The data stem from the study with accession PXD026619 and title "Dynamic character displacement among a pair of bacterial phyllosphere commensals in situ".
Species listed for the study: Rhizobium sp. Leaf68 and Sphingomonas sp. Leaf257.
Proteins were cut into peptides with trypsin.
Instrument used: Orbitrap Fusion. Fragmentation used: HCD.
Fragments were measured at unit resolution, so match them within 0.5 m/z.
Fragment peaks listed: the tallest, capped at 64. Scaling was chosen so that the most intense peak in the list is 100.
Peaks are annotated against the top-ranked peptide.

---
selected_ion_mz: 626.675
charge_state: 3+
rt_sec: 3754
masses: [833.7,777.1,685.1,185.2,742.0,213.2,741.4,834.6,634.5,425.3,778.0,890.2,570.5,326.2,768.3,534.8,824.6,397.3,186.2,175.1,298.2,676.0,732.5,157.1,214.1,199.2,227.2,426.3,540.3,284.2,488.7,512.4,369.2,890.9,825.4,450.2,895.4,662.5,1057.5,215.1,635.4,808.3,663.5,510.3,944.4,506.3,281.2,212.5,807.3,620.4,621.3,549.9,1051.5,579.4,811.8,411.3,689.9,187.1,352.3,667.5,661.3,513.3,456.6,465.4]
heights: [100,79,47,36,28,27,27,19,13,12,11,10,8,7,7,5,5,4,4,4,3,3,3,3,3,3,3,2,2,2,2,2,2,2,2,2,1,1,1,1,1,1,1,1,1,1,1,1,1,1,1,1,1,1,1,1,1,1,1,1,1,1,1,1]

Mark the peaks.
157.1: y1-H2O | 175.1: y1 | 185.2: a2 | 199.2: b4++ | 213.2: b2 | 298.2: a3 | 326.2: b3 | 397.3: b4 | 425.3: y3 | 426.3: y3 isotope | 534.8: y9++ | 540.3: y4 | 570.5: y10++ | 634.5: y11++ | 676.0: y12-H2O++ | 685.1: y12++ | 732.5: y13-H2O++ | 741.4: y13++ | 777.1: y14++ | 824.6: y15-H2O++ | 833.7: y15++ | 890.2: y16++

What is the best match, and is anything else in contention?
VLLALTQAGVSREDSYR
Posterior probability: 0.99

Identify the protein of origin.
Adenylosuccinate lyase (NS258_16905, A0A147J4U8, Sphingomonas sanguinis), residues 361 to 377; the same sequence is also encoded elsewhere (other genes: 6).

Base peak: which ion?
The m/z 833.7 peak is y15++, meaning the last 15 residues (LALTQAGVSREDSYR), charge 2+.

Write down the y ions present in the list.
y1, y3, y4, y9, y10, y11, y12, y13, y14, y15 and y16.

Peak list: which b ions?
b2, b3 and b4.